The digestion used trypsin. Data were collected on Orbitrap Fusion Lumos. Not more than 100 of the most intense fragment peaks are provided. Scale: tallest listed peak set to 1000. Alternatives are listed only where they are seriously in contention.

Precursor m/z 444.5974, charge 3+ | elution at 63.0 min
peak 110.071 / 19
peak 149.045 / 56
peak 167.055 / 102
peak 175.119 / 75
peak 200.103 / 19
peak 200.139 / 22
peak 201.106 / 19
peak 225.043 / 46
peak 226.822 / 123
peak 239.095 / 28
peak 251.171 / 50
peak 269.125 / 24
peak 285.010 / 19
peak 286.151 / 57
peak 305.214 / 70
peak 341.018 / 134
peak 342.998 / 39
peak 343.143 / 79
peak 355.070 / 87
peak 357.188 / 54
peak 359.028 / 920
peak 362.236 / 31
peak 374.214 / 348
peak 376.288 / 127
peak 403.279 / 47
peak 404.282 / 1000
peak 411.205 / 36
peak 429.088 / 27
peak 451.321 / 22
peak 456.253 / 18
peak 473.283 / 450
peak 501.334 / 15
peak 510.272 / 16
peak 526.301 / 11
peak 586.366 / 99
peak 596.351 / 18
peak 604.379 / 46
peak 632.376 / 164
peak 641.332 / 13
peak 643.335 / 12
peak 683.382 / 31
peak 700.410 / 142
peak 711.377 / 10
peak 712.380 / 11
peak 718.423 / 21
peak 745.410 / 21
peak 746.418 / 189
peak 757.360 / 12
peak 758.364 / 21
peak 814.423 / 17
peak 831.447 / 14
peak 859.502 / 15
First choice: (tmtpro)-VPMNIVAQR (prob. 0.99)
Theoretical neutral mass: 1330.7716 Da | Bond coverage: 7 of 8 | Order taken from the database: A7-Q8
Assigned peaks: 175.119 y1, 374.214 y3, 473.283 y4, 586.366 y5, 700.410 y6, 831.447 y7, 404.282 b1, 501.334 b2, 632.376 b3, 746.418 b4, 859.502 b5, 286.151 y2-NH3, 357.188 y3-NH3, 456.253 y4-NH3, 683.382 y6-NH3, 814.423 y7-NH3, 376.288 a1, 604.379 a3, 718.423 a4, 200.103 int(AQ), 343.143 int(PMN), 305.214 intact tag